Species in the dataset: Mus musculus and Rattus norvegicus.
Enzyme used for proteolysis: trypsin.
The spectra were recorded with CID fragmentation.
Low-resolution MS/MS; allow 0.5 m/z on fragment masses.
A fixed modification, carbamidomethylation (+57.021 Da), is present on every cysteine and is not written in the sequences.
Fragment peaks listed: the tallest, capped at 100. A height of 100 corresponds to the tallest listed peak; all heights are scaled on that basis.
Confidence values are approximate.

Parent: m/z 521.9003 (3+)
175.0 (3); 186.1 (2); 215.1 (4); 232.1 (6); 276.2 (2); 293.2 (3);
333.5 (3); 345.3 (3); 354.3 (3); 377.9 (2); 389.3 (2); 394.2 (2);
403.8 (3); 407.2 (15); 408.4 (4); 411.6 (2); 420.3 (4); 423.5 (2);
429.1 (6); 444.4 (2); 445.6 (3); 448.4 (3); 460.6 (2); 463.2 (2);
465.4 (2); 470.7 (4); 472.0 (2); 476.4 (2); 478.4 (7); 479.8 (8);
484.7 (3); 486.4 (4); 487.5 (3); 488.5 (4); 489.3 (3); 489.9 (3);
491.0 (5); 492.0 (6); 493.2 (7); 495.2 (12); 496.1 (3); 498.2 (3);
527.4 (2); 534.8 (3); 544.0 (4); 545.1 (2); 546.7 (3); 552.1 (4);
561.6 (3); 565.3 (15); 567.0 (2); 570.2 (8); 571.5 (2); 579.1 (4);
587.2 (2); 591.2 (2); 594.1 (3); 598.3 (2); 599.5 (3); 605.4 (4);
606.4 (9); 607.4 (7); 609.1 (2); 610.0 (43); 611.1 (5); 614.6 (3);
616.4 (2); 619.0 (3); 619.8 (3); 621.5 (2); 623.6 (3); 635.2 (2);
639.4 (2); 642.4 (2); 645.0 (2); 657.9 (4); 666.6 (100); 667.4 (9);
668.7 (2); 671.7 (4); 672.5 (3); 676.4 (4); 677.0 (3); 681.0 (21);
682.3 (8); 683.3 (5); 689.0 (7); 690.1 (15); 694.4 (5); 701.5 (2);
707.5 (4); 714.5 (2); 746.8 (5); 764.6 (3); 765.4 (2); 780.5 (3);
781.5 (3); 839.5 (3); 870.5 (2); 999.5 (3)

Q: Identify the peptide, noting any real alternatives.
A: GQFCLTYESAMTR, very strong, 99%

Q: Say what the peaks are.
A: 186.1 b2 | 276.2 y2 | 407.2 y3 | 408.4 y3 isotope | 493.2 b4 | 565.3 y5 | 606.4 b5 | 681.0 y11-H2O++ | 690.1 y11++ | 694.4 y6 | 707.5 b6 | 870.5 b7 | 999.5 b8

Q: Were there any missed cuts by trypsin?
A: None were missed.